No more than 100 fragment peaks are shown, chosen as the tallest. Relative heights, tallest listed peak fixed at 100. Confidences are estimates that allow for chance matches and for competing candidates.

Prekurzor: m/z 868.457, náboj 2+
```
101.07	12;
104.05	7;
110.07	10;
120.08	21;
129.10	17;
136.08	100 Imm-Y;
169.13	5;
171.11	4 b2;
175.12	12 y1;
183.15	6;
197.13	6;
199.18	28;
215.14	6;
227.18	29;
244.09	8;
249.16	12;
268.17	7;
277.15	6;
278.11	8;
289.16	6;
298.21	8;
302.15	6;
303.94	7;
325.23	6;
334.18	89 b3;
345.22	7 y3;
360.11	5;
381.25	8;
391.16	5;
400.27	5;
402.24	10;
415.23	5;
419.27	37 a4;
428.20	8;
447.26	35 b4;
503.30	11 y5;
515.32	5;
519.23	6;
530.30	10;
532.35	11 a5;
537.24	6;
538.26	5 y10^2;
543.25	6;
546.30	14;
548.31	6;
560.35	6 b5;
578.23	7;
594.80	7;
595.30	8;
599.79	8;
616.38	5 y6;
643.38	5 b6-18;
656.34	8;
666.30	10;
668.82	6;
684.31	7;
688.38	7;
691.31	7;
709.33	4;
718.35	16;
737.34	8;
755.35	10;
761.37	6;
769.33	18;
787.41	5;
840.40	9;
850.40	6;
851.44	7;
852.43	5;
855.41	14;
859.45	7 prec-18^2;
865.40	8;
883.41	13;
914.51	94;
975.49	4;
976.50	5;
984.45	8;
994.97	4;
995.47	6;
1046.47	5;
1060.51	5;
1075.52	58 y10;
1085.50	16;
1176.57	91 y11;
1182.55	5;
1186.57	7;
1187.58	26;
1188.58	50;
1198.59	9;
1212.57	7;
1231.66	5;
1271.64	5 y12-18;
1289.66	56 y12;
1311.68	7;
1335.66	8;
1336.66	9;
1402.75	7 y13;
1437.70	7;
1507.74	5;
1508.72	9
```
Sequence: LGYILTC(cam)PSN(deam)LGTGLR
Posterior probability: 95%
PTMs: carbamidomethylation on C7 and deamidation on N10 | Molecular formula: C76H126N20O24S | Explained intensity: 40% | Bonds covered: 9 of 15 | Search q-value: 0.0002 | Observed mass: 1734.899 Da

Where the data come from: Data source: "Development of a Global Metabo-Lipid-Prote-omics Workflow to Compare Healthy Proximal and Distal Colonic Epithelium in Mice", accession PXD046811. The sample was obtained from Mus musculus. Experimental condition: genotype: wild type; health: healthy. The peptides result from digestion with trypsin. Tandem mass spectra were obtained on Q Exactive HF-X by means of HCD fragmentation.